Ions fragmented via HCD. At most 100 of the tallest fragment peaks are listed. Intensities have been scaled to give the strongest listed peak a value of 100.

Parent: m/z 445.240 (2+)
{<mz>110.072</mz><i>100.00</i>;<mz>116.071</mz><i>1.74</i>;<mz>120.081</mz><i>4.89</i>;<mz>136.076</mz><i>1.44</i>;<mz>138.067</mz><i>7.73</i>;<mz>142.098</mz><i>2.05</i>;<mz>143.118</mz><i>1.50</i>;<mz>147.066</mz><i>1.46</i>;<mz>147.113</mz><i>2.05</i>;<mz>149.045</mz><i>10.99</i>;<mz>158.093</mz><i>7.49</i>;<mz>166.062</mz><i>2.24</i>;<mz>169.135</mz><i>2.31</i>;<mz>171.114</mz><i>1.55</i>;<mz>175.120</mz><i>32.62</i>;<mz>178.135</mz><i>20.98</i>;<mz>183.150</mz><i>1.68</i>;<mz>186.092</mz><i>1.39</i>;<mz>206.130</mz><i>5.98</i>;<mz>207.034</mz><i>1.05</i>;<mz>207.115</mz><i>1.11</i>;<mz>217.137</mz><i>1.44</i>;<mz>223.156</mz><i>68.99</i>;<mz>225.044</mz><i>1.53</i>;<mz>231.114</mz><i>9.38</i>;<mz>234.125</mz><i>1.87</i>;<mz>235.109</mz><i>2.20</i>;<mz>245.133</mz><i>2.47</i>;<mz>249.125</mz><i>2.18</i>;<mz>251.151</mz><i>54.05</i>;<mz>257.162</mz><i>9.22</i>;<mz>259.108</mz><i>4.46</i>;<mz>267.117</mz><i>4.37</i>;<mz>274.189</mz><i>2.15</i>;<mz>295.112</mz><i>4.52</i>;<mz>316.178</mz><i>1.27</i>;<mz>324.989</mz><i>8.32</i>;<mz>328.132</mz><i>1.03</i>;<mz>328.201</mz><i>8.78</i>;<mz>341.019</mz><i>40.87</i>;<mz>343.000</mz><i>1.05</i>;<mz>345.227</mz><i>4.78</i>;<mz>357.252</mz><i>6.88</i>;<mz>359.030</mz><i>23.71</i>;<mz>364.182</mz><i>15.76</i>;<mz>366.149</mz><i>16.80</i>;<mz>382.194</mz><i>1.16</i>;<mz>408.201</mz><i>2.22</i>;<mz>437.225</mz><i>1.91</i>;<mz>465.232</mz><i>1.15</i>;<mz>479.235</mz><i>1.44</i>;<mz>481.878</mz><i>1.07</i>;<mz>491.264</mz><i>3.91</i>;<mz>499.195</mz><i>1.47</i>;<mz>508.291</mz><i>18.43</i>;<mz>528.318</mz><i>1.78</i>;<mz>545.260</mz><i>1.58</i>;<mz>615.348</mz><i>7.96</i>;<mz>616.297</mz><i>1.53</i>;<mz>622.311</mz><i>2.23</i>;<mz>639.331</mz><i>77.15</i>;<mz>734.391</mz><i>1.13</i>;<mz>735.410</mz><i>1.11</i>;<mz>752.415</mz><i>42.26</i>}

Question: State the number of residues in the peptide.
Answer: Number of residues: 7.

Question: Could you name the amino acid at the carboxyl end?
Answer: R (arginine).

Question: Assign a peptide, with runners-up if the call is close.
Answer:
1. HLMYAVR	0.99

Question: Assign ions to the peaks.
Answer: 175.120 -> y1 | 274.189 -> y2 | 345.227 -> y3 | 508.291 -> y4 | 639.331 -> y5 | 752.415 -> y6 | 251.151 -> b2 | 382.194 -> b3 | 545.260 -> b4 | 616.297 -> b5 | 158.093 -> y1-NH3 | 257.162 -> y2-NH3 | 328.201 -> y3-NH3 | 491.264 -> y4-NH3 | 622.311 -> y5-NH3 | 364.182 -> b3-H2O | 223.156 -> a2 | 143.118 -> internal-AV-CO | 171.114 -> internal-AV | 207.115 -> internal-YA-CO | 217.137 -> internal-LM-CO | 235.109 -> internal-YA | 245.133 -> internal-LM | 267.117 -> internal-MY-CO | 295.112 -> internal-MY | 366.149 -> internal-MYA | 408.201 -> internal-LMY | 479.235 -> internal-LMYA | 110.072 -> Imm-H | 136.076 -> Imm-Y

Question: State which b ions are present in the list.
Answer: b2, b3, b4 and b5.

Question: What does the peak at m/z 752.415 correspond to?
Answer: Assignment for m/z 752.415: y6, i.e. the last 6 residues (LMYAVR), charge 1+.